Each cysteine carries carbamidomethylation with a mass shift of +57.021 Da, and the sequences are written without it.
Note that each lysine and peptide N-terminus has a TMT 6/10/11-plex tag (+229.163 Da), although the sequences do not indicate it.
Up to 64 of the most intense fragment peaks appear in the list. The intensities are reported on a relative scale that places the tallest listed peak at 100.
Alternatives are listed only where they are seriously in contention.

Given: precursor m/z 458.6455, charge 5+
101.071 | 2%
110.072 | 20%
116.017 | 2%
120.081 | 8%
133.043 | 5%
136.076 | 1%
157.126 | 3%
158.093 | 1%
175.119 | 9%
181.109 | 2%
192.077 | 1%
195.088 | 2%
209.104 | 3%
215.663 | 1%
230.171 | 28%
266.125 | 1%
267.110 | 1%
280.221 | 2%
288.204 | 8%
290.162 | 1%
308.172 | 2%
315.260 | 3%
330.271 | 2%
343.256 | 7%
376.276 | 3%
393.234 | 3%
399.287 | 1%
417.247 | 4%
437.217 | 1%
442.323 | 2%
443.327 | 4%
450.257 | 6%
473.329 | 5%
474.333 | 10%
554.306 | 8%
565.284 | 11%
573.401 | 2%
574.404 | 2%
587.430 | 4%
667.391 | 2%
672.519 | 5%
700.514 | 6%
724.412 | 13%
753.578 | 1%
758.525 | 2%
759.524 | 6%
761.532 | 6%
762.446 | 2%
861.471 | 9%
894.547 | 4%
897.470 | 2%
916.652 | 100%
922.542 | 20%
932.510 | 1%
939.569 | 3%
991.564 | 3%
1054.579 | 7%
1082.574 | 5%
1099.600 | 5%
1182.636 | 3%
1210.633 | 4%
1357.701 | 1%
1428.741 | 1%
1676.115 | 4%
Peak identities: immonium Q 101.071 | immonium H 110.072 | immonium F 120.081 | immonium C(cam) 133.043 | immonium Y 136.076 | y1-NH3 158.093 | y1 175.119 | whole tag 230.171 | internal AHG 266.125 | y2 288.204 | internal HGI 308.172 | b1 393.234 | y3 417.247 | internal GIHE 437.217 | b2 450.257 | y4 554.306 | b3 565.284 | y5 667.391 | y6 724.412 | y7 861.471 | a4 894.547 | b4 922.542 | y8 932.510 | a5 1054.579 | b5 1082.574 | a6 1182.636 | b6 1210.633 | b7 1357.701 | b8 1428.741
Candidate peptides: {"YGDKCQFAHGIHELR": 0.99}
Modifications: only the fixed ones; Formula: C96[13C]8H159N27[15N]2O27S; Monoisotopic mass: 2288.1890 Da; Mass error: +0.9 ppm; Protein's organism: Homo sapiens; Measured neutral mass: 2288.191 Da; Residues whose order the peaks leave open: none

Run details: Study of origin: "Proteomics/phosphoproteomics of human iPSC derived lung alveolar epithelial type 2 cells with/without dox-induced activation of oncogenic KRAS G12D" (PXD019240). Species sampled: Homo sapiens. Sample details: strain: iPSC line with NKX2-1 GFP and SFTPC tdTomato reporters; material: iPSC-derived alveolar epithelial type 2 cells; genotype: doxycycline-inducible KRAS G12D in AAVS1; extract: whole proteome; tmt mix: doxycycline vs vehicle. Cleavage enzyme: trypsin. The instrument in this experiment was Q Exactive HF-X. Fragment peaks have been charge-reduced to 1+ wherever their charge could be determined.